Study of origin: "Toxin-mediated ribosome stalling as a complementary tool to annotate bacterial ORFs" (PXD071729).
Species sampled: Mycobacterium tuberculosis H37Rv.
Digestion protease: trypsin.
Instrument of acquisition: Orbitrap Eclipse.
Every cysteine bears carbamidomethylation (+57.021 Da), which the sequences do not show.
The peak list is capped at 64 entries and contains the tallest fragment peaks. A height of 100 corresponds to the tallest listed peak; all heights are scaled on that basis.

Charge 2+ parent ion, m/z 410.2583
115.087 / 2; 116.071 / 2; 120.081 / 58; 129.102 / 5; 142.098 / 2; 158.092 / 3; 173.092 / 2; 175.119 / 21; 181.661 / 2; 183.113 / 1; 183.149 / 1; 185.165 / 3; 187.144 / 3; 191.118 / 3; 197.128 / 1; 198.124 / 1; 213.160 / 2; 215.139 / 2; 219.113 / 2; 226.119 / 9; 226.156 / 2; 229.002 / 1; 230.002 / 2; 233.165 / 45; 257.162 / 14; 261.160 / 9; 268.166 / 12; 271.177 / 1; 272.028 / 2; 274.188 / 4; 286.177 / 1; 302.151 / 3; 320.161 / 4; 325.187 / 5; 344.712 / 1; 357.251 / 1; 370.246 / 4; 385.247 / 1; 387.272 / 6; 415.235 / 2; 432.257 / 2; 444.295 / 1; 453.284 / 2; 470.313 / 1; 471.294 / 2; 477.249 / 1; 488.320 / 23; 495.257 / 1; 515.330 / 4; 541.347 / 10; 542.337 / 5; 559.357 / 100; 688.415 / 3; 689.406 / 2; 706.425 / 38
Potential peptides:
* LFATIVR: 0.99
PTMs: none | Elemental formula: C39H66N10O9 | Explained intensity: 88% | Cleavages seen: 6 of 6 | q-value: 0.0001 | Protein match: GCN5-related N-acetyltransferase (Rv0133, P96810) | Protein's organism: Mycobacterium tuberculosis | Precursor neutral mass: 818.502 Da | Residues whose order the peaks leave open: none
Fragment annotation:
115.087 / 2 ?; 116.071 / 2 ?; 120.081 / 58 Imm-F; 129.102 / 5 ?; 142.098 / 2 ?; 158.092 / 3 y_1-NH3; 173.092 / 2 AT internal; 175.119 / 21 y_1; 181.661 / 2 ?; 183.113 / 1 ?; 183.149 / 1 ?; 185.165 / 3 IV-CO internal; 187.144 / 3 TI-CO internal; 191.118 / 3 FA-CO internal; 197.128 / 1 TI-H2O internal; 198.124 / 1 ?; 213.160 / 2 IV internal; 215.139 / 2 TI internal; 219.113 / 2 FA internal; 226.119 / 9 ?; 226.156 / 2 ?; 229.002 / 1 ?; 230.002 / 2 ?; 233.165 / 45 a_2; 257.162 / 14 y_2-NH3; 261.160 / 9 b_2; 268.166 / 12 ATI-H2O internal; 271.177 / 1 y_5-H2O^2; 272.028 / 2 ?; 274.188 / 4 y_2; 286.177 / 1 ATI internal; 302.151 / 3 FAT-H2O internal; 320.161 / 4 FAT internal; 325.187 / 5 ?; 344.712 / 1 y_6-H2O^2; 357.251 / 1 ?; 370.246 / 4 y_3-NH3; 385.247 / 1 ATIV internal; 387.272 / 6 y_3; 415.235 / 2 b_4-H2O; 432.257 / 2 ?; 444.295 / 1 ?; 453.284 / 2 ?; 470.313 / 1 y_4-H2O; 471.294 / 2 y_4-NH3; 477.249 / 1 ?; 488.320 / 23 y_4; 495.257 / 1 ?; 515.330 / 4 ?; 541.347 / 10 y_5-H2O; 542.337 / 5 ?; 559.357 / 100 y_5; 688.415 / 3 y_6-H2O; 689.406 / 2 y_6-NH3; 706.425 / 38 y_6